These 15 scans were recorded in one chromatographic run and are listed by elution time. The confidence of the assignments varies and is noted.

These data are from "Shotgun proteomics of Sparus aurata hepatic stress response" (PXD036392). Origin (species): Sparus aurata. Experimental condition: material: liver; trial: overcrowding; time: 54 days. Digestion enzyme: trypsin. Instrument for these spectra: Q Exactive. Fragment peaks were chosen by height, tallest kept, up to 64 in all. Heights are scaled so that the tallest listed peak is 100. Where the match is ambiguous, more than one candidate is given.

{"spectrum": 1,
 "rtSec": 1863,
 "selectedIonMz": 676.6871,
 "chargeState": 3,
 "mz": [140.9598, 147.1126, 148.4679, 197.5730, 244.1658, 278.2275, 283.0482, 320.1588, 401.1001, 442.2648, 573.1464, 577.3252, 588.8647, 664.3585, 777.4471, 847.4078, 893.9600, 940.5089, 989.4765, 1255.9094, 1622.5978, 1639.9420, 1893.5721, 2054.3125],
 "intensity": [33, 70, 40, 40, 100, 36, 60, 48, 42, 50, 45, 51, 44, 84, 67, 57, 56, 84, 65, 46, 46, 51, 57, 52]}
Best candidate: AAVGNHPVQDVYLSSNTKK (good)
PTMs: none
Chemical formula: C88H142N26O29
Precursor error: -2.0 ppm
Protein's organism: Sparus aurata
Neutral mass: 2027.039 Da
Peak assignments: [(147.1126, "y1"), (577.3252, "y5"), (664.3585, "y6"), (777.4471, "y7"), (893.9600, "y16 2+"), (940.5089, "y8"), (989.4765, "b10")]

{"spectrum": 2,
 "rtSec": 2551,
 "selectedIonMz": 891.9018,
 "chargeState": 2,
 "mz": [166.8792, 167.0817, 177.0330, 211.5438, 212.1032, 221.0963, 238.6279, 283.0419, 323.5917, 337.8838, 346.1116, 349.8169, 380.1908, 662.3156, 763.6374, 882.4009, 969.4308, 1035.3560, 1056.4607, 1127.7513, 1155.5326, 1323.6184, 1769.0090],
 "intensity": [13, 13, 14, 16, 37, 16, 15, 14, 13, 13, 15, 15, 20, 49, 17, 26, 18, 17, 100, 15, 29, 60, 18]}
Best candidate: M(ox)TPNPAVSSDSDVQYR (good)
PTMs: oxidation on M1
Chemical formula: C73H115N21O29S
Precursor error: +0.0 ppm
Protein's organism: Sparus aurata
Neutral mass: 1781.789 Da
Peak assignments: [(212.1032, "int. PN"), (221.0963, "a2"), (662.3156, "y12 2+"), (882.4009, "y7"), (969.4308, "y8"), (1056.4607, "y9"), (1155.5326, "y10"), (1323.6184, "y12")]

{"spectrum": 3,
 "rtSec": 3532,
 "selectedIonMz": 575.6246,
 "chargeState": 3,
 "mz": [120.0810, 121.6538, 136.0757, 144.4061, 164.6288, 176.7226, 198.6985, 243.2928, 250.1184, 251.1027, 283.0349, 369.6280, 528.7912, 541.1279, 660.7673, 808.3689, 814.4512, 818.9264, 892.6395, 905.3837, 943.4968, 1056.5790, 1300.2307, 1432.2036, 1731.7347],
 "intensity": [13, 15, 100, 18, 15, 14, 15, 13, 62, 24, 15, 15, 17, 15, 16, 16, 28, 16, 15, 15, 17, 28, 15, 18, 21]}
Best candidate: NYDYILETGRAPQGK (tentative)
Neutral mass: 1723.852 Da
Peak assignments: [(136.0757, "Imm-Y"), (250.1184, "a2"), (528.7912, "y10 2+"), (814.4512, "y8"), (943.4968, "y9"), (1056.5790, "y10")]

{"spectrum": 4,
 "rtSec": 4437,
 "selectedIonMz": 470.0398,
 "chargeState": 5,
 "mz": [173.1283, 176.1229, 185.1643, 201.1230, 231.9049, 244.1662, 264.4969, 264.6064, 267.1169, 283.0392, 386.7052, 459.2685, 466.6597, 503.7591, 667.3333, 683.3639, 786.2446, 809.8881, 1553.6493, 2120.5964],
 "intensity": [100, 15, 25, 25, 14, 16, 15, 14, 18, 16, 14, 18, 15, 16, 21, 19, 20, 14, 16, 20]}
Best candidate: SLAEVLVEGDHRGHYSHGLNR (tentative)
Neutral mass: 2345.163 Da
Peak assignments: [(173.1283, "a2"), (201.1230, "b2"), (244.1662, "a3"), (459.2685, "y4"), (667.3333, "y11 2+"), (683.3639, "y6")]

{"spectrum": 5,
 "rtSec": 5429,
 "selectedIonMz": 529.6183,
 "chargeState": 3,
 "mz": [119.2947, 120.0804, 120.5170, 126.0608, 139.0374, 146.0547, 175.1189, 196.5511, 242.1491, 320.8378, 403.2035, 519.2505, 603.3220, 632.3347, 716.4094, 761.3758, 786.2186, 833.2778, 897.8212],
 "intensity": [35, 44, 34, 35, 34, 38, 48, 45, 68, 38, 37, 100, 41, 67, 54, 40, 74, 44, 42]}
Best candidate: QIQTLEIELESQR (good)
PTMs: none
Chemical formula: C67H115N19O25
Precursor error: +1.2 ppm
Protein's organism: Sparus aurata
Neutral mass: 1585.833 Da
Peak assignments: [(175.1189, "y1"), (242.1491, "b2"), (519.2505, "y4"), (632.3347, "y5"), (761.3758, "y6")]

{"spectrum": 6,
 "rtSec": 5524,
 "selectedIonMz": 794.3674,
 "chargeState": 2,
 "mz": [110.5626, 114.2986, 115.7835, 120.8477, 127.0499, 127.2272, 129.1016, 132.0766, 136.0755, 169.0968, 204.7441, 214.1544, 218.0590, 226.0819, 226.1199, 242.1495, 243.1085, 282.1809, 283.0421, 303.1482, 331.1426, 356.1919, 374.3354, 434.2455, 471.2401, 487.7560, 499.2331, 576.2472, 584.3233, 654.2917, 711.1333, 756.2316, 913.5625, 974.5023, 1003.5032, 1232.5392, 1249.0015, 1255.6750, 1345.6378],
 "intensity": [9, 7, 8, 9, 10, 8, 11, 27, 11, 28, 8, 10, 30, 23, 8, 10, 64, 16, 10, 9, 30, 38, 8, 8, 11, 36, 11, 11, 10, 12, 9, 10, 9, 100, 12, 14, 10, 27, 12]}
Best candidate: NQIMYGVQFDNMK (good)
PTMs: none
Chemical formula: C69H106N18O21S2
Precursor error: -1.2 ppm
Protein's organism: Sparus aurata
Neutral mass: 1586.720 Da
Peak assignments: [(129.1016, "y1-H2O"), (136.0755, "Imm-Y"), (226.0819, "b2-NH3"), (243.1085, "b2"), (356.1919, "b3"), (654.2917, "y5"), (1232.5392, "y10"), (1345.6378, "y11")]

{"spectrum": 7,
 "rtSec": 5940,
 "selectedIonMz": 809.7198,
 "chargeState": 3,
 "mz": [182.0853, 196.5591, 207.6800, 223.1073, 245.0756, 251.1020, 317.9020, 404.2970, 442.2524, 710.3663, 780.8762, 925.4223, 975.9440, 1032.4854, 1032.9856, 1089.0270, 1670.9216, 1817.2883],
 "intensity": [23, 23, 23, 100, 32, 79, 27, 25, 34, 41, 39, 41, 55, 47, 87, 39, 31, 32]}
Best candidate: SYILTC(cam)EHDVLRDDGLMYAR (good)
PTMs: carbamidomethylation on C6
Chemical formula: C104H163N29O34S2
Precursor error: +0.7 ppm
Protein's organism: Sparus aurata
Neutral mass: 2426.138 Da
Peak assignments: [(223.1073, "a2"), (251.1020, "b2"), (710.3663, "y6"), (780.8762, "y13 2+"), (925.4223, "y15 2+"), (975.9440, "y16 2+"), (1032.4854, "y17 2+"), (1032.9856, "y17 2+ 13C"), (1089.0270, "y18 2+")]

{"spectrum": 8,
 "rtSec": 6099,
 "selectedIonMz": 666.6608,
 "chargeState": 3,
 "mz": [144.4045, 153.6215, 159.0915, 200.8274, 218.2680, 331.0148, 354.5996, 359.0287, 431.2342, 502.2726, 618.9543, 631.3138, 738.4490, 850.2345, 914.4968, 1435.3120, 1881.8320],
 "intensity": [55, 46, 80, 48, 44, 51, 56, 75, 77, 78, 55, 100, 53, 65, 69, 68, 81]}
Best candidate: SEHAVSSAWEGLLEAGQAR (tentative)
Neutral mass: 1996.961 Da
Peak assignments: [(159.0915, "Imm-W"), (431.2342, "y4"), (502.2726, "y5"), (631.3138, "y6"), (914.4968, "y9")]

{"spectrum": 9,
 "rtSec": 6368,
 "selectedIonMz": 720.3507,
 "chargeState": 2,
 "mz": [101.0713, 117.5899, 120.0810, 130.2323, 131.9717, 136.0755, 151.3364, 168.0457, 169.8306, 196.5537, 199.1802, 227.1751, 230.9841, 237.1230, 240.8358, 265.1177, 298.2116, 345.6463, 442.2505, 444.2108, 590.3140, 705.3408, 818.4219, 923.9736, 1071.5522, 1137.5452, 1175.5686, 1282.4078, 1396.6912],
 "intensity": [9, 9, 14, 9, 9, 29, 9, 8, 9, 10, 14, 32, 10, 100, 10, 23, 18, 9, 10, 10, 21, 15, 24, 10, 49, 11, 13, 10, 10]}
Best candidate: TYEDLLDNLDTK (good)
PTMs: none
Chemical formula: C62H98N14O25
Precursor error: +2.8 ppm
Protein's organism: Sparus aurata
Neutral mass: 1438.687 Da
Peak assignments: [(136.0755, "Imm-Y"), (199.1802, "int. LL-CO"), (227.1751, "int. LL"), (237.1230, "a2"), (265.1177, "b2"), (444.2108, "int. NLDT"), (590.3140, "y5"), (705.3408, "y6"), (818.4219, "y7"), (1175.5686, "y10")]

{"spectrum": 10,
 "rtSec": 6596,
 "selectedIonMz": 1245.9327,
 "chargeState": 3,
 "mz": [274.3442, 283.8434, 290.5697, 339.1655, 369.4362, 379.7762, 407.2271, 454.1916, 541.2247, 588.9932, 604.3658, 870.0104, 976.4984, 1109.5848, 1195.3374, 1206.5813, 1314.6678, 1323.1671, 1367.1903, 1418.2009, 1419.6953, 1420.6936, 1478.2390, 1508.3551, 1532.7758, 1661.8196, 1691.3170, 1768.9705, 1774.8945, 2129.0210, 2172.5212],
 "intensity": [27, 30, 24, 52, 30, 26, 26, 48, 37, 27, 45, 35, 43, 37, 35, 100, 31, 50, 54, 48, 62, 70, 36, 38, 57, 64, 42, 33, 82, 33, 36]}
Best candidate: EVQDSENTTSPLMTSGGQVIELNVTEQEDSELKK (tentative)
Neutral mass: 3734.776 Da
Peak assignments: [(339.1655, "b3-H2O"), (454.1916, "b4-H2O"), (541.2247, "b5-H2O"), (604.3658, "y5"), (976.4984, "y8"), (1206.5813, "y10"), (1323.1671, "y24 2+"), (1419.6953, "y12"), (1420.6936, "y12 13C"), (1532.7758, "y13"), (1661.8196, "y14"), (1774.8945, "y15")]

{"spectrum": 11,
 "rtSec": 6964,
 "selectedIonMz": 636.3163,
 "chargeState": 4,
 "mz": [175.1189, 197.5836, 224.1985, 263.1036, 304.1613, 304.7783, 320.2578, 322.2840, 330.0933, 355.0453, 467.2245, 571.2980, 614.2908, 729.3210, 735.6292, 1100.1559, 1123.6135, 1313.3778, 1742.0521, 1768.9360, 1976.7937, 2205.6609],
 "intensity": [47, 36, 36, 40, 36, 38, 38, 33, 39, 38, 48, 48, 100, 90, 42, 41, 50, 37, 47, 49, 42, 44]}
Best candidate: LWDRLPQNVKDDYGLDFYER (good)
PTMs: none
Chemical formula: C116H168N30O35
Precursor error: +2.9 ppm
Protein's organism: Sparus aurata
Neutral mass: 2541.236 Da
Peak assignments: [(175.1189, "y1"), (304.1613, "y2"), (467.2245, "y3"), (571.2980, "b4"), (614.2908, "y4"), (729.3210, "y5")]

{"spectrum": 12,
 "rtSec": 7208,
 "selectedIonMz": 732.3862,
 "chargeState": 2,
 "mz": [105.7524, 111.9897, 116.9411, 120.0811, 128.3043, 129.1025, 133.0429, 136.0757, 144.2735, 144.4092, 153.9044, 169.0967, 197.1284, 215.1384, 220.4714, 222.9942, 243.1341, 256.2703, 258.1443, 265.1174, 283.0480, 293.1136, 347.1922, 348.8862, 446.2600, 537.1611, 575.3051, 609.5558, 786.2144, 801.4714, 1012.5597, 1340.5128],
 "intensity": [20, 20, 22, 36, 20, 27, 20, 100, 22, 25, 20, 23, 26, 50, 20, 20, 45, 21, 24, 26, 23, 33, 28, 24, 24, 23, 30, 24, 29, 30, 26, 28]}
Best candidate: ELYEQLIEVAEK (good)
PTMs: none
Chemical formula: C66H106N14O23
Precursor error: +1.6 ppm
Protein's organism: Sparus aurata
Neutral mass: 1462.758 Da
Peak assignments: [(129.1025, "y1-H2O"), (136.0757, "Imm-Y"), (215.1384, "a2"), (243.1341, "b2"), (258.1443, "y2-H2O"), (347.1922, "y3"), (446.2600, "y4"), (575.3051, "y5"), (801.4714, "y7")]

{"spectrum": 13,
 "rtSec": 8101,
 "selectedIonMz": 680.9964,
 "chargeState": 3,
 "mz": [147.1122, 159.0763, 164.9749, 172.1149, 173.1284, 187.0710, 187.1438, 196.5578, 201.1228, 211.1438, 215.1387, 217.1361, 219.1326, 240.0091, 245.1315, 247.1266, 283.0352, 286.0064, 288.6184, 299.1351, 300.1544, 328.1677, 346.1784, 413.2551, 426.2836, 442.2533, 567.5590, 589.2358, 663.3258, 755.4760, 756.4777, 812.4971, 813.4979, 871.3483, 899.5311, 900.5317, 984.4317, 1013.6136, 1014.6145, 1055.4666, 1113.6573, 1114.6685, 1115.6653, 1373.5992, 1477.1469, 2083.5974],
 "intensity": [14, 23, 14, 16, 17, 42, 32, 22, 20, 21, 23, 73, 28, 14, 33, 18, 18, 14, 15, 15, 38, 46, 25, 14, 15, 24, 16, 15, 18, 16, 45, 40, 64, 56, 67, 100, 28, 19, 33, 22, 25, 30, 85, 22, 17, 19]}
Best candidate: GELLSAVTNTALSDDEMFK (good)
PTMs: none
Chemical formula: C87H141N21O33S
Precursor error: -2.3 ppm
Protein's organism: Sparus aurata
Neutral mass: 2039.967 Da
Peak assignments: [(147.1122, "y1"), (159.0763, "a2"), (187.0710, "b2"), (300.1544, "b3"), (871.3483, "y7"), (984.4317, "y8"), (1055.4666, "y9")]
Probable second peptide in the scan: MLTLSGPLSIIGR [z=2] - b2 245.1315, b3 346.1784, y7 755.4760, y8 812.4971, y9 899.5311, y11 1113.6573

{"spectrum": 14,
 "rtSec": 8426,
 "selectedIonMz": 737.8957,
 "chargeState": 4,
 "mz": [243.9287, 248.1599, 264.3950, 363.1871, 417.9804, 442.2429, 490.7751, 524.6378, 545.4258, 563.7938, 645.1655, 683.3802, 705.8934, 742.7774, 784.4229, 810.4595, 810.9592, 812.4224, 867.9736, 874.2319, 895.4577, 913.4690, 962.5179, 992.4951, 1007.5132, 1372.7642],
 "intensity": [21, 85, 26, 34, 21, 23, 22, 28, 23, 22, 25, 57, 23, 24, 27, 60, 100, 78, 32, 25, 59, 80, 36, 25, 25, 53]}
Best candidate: NIREAVETITSDPLYYRPVAIALDTK (good)
PTMs: none
Chemical formula: C132H214N34O42
Precursor error: -4.0 ppm
Protein's organism: Sparus aurata
Neutral mass: 2947.554 Da
Peak assignments: [(248.1599, "y2"), (363.1871, "y3"), (683.3802, "b6"), (810.4595, "y14 2+"), (810.9592, "y14 2+ 13C"), (812.4224, "b7"), (867.9736, "y15 2+"), (895.4577, "b8-H2O"), (913.4690, "b8")]

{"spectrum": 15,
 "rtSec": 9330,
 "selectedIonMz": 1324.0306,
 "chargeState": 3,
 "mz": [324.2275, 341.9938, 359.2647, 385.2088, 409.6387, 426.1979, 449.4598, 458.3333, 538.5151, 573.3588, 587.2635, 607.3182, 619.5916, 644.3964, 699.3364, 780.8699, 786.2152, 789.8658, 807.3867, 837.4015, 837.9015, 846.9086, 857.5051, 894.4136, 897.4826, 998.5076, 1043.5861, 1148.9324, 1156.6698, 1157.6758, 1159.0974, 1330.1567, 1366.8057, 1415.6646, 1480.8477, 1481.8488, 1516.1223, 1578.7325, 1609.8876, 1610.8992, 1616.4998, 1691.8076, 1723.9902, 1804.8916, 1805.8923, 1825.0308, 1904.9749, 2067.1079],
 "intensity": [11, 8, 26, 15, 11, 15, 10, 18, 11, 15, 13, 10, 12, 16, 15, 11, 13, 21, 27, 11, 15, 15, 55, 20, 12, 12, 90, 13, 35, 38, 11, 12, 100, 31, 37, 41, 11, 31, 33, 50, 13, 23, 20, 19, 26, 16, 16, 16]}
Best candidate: KSEFDSISGTYSLYLIVGDATLENPILWNVADVVLK (good)
PTMs: none
Chemical formula: C183H285N41O57
Precursor error: +0.9 ppm
Protein's organism: Sparus aurata
Neutral mass: 3969.070 Da
Peak assignments: [(324.2275, "int. PIL"), (359.2647, "y3"), (385.2088, "int. IVGD"), (458.3333, "y4"), (573.3588, "y5"), (644.3964, "y6"), (699.3364, "b13-H2O 2+"), (780.8699, "b14-H2O 2+"), (789.8658, "b14 2+"), (807.3867, "b7"), (837.4015, "b15-H2O 2+"), (837.9015, "b15-NH3 2+"), (857.5051, "y8"), (894.4136, "b8"), (1043.5861, "y9"), (1156.6698, "y10"), (1157.6758, "y10 13C"), (1366.8057, "y12"), (1415.6646, "b13"), (1480.8477, "y13"), (1481.8488, "y13 13C"), (1578.7325, "b14"), (1609.8876, "y14"), (1610.8992, "y14 13C"), (1691.8076, "b15"), (1804.8916, "b16"), (1805.8923, "b16 13C"), (2067.1079, "y19")]